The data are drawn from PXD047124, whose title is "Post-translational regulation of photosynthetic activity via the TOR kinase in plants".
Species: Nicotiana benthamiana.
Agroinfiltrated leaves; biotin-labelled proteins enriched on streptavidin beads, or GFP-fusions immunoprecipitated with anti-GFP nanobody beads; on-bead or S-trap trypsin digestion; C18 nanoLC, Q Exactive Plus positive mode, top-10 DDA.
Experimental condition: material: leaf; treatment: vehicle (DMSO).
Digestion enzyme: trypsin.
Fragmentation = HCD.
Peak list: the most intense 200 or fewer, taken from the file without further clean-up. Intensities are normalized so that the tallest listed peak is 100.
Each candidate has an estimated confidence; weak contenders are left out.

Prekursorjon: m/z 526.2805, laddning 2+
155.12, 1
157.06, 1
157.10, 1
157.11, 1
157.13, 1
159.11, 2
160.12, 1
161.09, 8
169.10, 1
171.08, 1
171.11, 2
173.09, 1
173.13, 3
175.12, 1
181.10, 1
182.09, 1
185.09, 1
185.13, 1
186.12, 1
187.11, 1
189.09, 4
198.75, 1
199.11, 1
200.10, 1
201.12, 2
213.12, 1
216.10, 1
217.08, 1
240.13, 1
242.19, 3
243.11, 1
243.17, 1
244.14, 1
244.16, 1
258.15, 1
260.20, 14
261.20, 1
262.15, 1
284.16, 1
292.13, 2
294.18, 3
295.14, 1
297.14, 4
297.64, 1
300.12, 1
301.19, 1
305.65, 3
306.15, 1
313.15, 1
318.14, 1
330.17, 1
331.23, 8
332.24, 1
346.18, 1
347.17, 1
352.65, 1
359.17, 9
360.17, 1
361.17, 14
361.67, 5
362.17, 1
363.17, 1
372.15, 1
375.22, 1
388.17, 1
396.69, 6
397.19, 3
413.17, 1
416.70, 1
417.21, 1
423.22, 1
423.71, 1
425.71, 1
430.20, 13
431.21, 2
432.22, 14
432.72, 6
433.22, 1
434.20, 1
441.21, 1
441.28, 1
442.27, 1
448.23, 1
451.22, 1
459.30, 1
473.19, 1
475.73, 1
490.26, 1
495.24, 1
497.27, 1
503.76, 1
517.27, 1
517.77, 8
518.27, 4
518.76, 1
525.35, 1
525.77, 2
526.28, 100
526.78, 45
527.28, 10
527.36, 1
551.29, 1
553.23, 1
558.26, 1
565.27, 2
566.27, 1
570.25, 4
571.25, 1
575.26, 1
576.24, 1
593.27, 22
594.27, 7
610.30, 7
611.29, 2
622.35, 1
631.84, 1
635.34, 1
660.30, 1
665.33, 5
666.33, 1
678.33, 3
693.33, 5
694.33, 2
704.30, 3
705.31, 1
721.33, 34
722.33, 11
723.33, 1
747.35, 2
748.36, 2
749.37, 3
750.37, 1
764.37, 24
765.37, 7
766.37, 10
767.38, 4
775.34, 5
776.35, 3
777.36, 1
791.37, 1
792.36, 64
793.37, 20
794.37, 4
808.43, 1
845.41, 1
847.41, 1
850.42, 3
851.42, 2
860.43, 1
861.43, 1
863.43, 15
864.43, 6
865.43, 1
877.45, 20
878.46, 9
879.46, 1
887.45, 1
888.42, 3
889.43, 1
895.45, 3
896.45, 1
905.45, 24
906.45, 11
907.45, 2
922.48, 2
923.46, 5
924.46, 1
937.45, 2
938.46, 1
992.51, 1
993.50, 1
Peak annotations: precursor++ (526.28), b7 (792.36), precursor++ isotope (526.78), b6 (721.33), a7 (764.37), b8 (905.45), b5 (593.27), a8 (877.45), b7 isotope (793.37), y2 (260.20), b6++ (361.17), b4 (430.20), b8 isotope (906.45), b6 isotope (722.33), precursor++ 2nd isotope (527.28), a8 isotope (878.46), b3 (359.17), precursor-NH3++ (517.77), y3 (331.23), a7 isotope (765.37), b5 isotope (594.27), b7++ (396.69), b6++ isotope (361.67), a6 (693.33), b7-NH3 (775.34), b7 2nd isotope (794.37), b5++ (297.14), precursor-NH3++ isotope (518.27), b6-NH3 (704.30), b7++ isotope (397.19), b8-NH3 (888.42), y8 (895.45), y2-H2O (242.19), a5 (565.27), b8 2nd isotope (907.45), b4 isotope (431.21), internal YQ (292.13), precursor-H2O++ (517.27), a8 2nd isotope (879.46), b6 2nd isotope (723.33), b5-NH3 (576.24), internal AL-CO (157.13), y4 (459.30), b5++ isotope (297.64), b6-NH3++ (352.65), y4-NH3 (442.27), y5 (622.35), y2 isotope (261.20), y3 isotope (332.24), b8-NH3 isotope (889.43), internal AL (185.13), b7-NH3++ (388.17), b2 (244.14), internal QA (200.10), y2-NH3 (243.17), y4-H2O (441.28), precursor-NH3++ 2nd isotope (518.76), b3 isotope (360.17), y7 (808.43), y8 isotope (896.45), b4-NH3 (413.17), b6++ 2nd isotope (362.17), internal AYQA (434.20), internal AYQ (363.17), b5-H2O (575.26), y8++ (448.23)
Rank 1: RSDAYQALK (confidence 0.99)
Formula: C45H74N14O15 | Mass error: +0.6 ppm | Matched intensity: 74% | Observed mass: 1050.546 Da | Order taken from the database: none